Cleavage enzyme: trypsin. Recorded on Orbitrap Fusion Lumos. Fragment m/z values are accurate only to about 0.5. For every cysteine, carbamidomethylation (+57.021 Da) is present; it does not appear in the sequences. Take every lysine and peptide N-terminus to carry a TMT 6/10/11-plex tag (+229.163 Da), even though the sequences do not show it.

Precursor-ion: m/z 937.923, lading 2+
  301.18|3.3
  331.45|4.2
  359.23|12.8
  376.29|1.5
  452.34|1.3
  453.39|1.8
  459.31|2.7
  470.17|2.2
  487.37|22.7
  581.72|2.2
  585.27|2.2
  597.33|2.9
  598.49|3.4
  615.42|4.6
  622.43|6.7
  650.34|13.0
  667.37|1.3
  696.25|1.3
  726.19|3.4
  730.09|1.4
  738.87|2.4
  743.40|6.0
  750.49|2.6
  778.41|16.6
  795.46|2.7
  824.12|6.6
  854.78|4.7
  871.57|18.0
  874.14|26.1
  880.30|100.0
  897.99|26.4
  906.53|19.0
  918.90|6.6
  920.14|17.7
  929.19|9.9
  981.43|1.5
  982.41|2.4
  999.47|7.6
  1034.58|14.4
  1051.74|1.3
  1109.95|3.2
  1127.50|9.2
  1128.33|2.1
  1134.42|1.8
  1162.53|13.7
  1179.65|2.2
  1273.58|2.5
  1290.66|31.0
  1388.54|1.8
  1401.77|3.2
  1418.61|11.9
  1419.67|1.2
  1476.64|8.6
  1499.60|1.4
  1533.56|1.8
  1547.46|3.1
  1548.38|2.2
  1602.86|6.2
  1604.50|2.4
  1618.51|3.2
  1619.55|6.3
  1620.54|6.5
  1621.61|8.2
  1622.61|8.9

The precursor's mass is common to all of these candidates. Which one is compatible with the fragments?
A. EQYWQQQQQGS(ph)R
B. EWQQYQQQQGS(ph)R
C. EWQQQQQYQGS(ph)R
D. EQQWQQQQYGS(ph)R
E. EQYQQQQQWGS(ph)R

Final answer: E, EQYQQQQQWGS(ph)R.

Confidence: 0.99
Labelled peaks: {"y3-H3PO4": 301.18, "b1": 359.23, "a2": 459.31, "b2-NH3": 470.17, "b2": 487.37, "y4": 585.27, "y5-H3PO4": 615.42, "a3": 622.43, "b3": 650.34, "y6-H3PO4": 743.40, "a4": 750.49, "b4": 778.41, "y7-H3PO4": 871.57, "b5": 906.53, "prec-H2O^2+": 929.19, "y8-H3PO4": 999.47, "b6": 1034.58, "y9-H3PO4": 1127.50, "y9-H3PO4 iso1": 1128.33, "b7": 1162.53, "b8-NH3": 1273.58, "b8 or y10-H3PO4": 1290.66, "y11-H3PO4": 1418.61, "y11-H3PO4 iso1": 1419.67, "b9": 1476.64, "b11-H3PO4": 1602.86}